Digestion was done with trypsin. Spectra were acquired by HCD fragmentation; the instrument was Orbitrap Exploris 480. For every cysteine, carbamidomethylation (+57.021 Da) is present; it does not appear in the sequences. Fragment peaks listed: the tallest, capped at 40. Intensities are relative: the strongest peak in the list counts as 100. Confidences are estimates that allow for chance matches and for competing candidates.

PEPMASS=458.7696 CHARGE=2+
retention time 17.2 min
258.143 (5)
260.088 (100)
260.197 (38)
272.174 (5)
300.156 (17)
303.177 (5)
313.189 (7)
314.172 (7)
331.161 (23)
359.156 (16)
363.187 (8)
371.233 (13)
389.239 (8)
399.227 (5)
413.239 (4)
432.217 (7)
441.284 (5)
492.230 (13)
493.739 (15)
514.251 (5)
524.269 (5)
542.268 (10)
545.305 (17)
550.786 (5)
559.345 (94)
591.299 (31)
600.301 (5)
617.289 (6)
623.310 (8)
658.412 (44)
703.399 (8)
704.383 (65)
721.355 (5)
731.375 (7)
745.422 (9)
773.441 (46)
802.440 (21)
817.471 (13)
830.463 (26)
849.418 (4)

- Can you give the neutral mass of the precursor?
  Using (m/z − 1.00728) × 2, the mass is 915.525 Da.

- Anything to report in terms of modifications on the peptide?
  No modifications to list.

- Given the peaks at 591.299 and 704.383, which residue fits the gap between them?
  The residue matching the gap of 113.084 is leucine or isoleucine (L/I), residue mass 113.084.

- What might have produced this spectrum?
  VLIVEDTK
Certainty: very strong, 99%

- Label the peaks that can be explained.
  363.187 = y3, 492.230 = y4, 591.299 = y5, 704.383 = y6, 817.471 = y7
Another precursor seems to contribute: SGDVVAELK (2+), giving 260.088 = b3, 260.197 = y2, 359.156 = b4, 389.239 = y3, 559.345 = y5, 658.412 = y6, 773.441 = y7, 830.463 = y8